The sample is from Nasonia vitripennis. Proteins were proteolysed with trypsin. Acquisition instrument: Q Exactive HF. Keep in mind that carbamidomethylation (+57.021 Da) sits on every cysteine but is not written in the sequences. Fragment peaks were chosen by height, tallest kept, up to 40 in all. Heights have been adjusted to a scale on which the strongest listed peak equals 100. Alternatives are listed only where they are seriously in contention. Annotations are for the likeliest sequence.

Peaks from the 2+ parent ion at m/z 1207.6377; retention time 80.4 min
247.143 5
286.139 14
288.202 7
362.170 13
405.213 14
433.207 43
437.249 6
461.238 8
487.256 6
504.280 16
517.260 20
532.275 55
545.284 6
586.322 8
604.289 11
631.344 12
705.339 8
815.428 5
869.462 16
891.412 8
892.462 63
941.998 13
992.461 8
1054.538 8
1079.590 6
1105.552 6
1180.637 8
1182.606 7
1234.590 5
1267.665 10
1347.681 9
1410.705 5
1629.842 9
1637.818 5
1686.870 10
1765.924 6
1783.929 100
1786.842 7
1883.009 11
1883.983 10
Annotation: 517.26 -> y5 | 604.29 -> y6 | 705.34 -> y7 | 891.41 -> y8 | 992.46 -> y9 | 1105.55 -> y10 | 1234.59 -> y11 | 1347.68 -> y12 | 1629.84 -> y15 | 815.43 -> y15^2+ | 1686.87 -> y16 | 1783.93 -> y17 | 892.46 -> y17^2+ | 1883.01 -> y18 | 942.00 -> y18^2+ | 286.14 -> b3 | 433.21 -> b4 | 532.28 -> b5 | 631.34 -> b6 | 1765.92 -> y17-H2O | 405.21 -> a4 | 504.28 -> a5 | 362.17 -> int(VDF) | 437.25 -> int(PGPGK) | 461.24 -> int(VDFV)
Putative IDs:
1. AVDFVVPGPGKLELTWTSPSGEK, probability 0.99
Modified residues: none
Theoretical neutral mass: 2413.2529 Da
Intensity explained: 81%
Cleavages seen: 14 of 22
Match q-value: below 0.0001
Taxon: Nasonia vitripennis
Order taken from the database: A1-D3, P9-K11, P19-K23
Likely also present: VFNGSGKPIDKGPPILAEDYLDIQGQPINPWSR, 3+, precursor 1207.97. Ions: 247.14 -> b2 | 545.28 -> y4 | 869.46 -> y7 | 1054.54 -> y9 | 1410.71 -> y12